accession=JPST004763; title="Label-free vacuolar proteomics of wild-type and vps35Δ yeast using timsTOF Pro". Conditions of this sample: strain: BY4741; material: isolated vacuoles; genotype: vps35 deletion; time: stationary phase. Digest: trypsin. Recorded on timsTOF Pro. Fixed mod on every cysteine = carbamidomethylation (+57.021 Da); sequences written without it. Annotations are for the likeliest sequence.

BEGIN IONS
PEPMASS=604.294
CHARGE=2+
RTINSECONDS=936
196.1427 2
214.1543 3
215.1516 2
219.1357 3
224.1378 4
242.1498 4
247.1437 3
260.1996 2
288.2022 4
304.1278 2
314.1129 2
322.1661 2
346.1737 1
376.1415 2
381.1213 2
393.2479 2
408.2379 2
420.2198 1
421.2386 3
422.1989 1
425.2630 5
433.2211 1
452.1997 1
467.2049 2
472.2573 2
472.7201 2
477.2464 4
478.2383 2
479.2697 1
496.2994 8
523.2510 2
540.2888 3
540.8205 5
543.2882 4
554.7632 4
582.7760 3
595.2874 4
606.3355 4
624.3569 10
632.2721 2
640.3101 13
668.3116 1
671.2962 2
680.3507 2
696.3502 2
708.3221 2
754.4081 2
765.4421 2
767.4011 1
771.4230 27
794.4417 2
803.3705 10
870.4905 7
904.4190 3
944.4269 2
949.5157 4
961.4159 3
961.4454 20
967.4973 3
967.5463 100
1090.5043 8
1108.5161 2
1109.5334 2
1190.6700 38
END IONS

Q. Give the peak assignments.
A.
ion	m/z
b2	247.14
y2	260.20
internal YGC	381.12
y3	420.22
y8-NH3++	472.72
y4	477.25
y9++	554.76
precursor-H2O++	595.29
y5	640.31
y6	803.37
y7	904.42
y8-NH3	944.43
y8	961.45
y9-H2O	1090.50
y9	1108.52

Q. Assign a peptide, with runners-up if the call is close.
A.
* VFGTYYGCLK, probability 99%

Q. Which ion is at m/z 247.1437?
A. m/z 247.1437 represents b2, namely the first 2 residues (VF), charge 1+.

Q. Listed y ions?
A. y2, y3, y4, y5, y6, y7, y8 and y9.

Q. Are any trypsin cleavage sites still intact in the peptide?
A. No missed cleavages.

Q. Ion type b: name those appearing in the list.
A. b2.